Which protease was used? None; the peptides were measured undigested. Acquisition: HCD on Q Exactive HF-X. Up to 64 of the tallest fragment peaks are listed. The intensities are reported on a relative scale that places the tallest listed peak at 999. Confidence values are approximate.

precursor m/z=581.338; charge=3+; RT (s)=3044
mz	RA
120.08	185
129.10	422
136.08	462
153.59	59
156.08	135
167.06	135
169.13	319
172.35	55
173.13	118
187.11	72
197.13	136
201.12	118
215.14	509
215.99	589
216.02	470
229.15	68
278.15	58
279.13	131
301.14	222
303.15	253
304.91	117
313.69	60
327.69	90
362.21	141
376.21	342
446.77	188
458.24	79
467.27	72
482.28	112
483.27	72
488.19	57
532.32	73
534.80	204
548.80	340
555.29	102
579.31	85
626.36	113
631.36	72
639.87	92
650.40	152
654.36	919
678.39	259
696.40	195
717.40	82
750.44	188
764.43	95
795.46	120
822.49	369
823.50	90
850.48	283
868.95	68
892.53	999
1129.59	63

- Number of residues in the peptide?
  The peptide is 16 residues long.

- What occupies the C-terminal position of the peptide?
  Valine (V).

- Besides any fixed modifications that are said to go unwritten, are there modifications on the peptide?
  Negative.

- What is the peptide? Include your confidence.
  SVDRPVPVPVERPVPV
P(correct): 0.99

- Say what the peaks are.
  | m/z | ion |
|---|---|
| 187.11 | b_2 |
| 197.13 | y_2-H2O |
| 215.14 | y_2 |
| 278.15 | b_5^2 |
| 327.69 | b_6^2 |
| 376.21 | b_7^2 |
| 446.77 | y_8^2 |
| 458.24 | b_4 |
| 482.28 | internal PVER |
| 555.29 | b_5 |
| 579.31 | b_11-H2O^2 |
| 626.36 | a_6 |
| 654.36 | b_6 |
| 678.39 | y_6-H2O |
| 696.40 | y_6 |
| 764.43 | b_14^2 |
| 795.46 | y_7 |
| 822.49 | a_8 |
| 850.48 | b_8 |
| 892.53 | y_8 |